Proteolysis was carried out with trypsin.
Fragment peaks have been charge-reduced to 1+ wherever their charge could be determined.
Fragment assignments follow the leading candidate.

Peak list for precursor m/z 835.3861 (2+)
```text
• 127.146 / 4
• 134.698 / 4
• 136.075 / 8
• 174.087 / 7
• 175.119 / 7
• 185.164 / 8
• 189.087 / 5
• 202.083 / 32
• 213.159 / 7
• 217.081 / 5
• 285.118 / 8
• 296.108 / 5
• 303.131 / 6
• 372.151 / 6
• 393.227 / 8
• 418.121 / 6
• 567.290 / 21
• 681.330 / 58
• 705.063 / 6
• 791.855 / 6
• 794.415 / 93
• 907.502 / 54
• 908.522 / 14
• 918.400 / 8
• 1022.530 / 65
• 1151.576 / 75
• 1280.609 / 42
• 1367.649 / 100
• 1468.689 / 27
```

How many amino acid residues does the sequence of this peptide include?
Residue count: 15.

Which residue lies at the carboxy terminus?
Arginine [R].

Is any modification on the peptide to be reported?
Nope.

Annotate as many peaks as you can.
174.087 a2, 175.119 y1, 189.087 int(ST), 202.083 b2, 217.081 int(SE), 285.118 b3-H2O, 303.131 b3, 372.151 b4-H2O, 393.227 y3, 567.290 y5, 681.330 y6, 794.415 y7, 907.502 y8, 1022.530 y9, 1151.576 y10, 1280.609 y11, 1367.649 y12, 1468.689 y13

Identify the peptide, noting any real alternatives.
NSTSEEDILNSSAFR
P(correct): 0.99
Alternatives: none close

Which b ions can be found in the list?
b2 and b3.

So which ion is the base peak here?
Ion y12 is the peak at m/z 1367.649: the last 12 residues (SEEDILNSSAFR), charge 1+.

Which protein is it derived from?
Uncharacterized protein LOC113497037 (LOC113497037, A0A7E5VVA6, Trichoplusia ni), residues 307 to 321.